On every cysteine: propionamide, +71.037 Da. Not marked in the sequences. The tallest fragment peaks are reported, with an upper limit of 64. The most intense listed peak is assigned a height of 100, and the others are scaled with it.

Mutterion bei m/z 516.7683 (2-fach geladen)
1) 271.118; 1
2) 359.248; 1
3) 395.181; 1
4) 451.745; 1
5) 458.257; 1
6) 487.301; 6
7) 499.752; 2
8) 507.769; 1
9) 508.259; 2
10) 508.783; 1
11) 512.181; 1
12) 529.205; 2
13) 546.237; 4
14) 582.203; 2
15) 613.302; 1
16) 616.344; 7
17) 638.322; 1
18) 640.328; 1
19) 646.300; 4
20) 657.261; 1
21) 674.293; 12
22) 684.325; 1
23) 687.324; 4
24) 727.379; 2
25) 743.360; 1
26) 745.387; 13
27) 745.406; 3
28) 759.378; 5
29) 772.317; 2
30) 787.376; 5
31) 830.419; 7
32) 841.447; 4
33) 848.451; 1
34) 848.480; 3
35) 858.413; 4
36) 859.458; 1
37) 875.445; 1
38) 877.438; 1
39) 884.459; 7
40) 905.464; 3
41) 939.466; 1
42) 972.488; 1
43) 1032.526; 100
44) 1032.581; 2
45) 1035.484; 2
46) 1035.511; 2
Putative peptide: MREEQLAR - 0.99
PTMs: none; Calculated mass: 1031.5182 Da; Error: +3.7 ppm; Share of listed intensity explained: 76%; Backbone bonds with an ion: 6 of 7; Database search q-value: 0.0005; Protein: MAP7 domain-containing protein 1 (MAP7D1, Q3KQU3); Protein positions: 631-638; Taxon: Homo sapiens; Precursor neutral mass: 1031.522 Da
Fragment ions:
487.30	y4
508.26	prec-NH3++
529.21	b4-NH3
546.24	b4
616.34	y5
646.30	a5
674.29	b5
727.38	y6-H2O
745.39	y6
787.38	b6
830.42	a7
858.41	b7
884.46	y7-NH3
1032.53	prec

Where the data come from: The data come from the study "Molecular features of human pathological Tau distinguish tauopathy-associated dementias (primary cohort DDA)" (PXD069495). Species of origin: Homo sapiens. Conditions of this sample: material: cerebral cortex; clinical group: chronic traumatic encephalopathy; extract: sarkosyl-insoluble fraction. Proteolysis was carried out with trypsin. MS instrument: timsTOF Pro.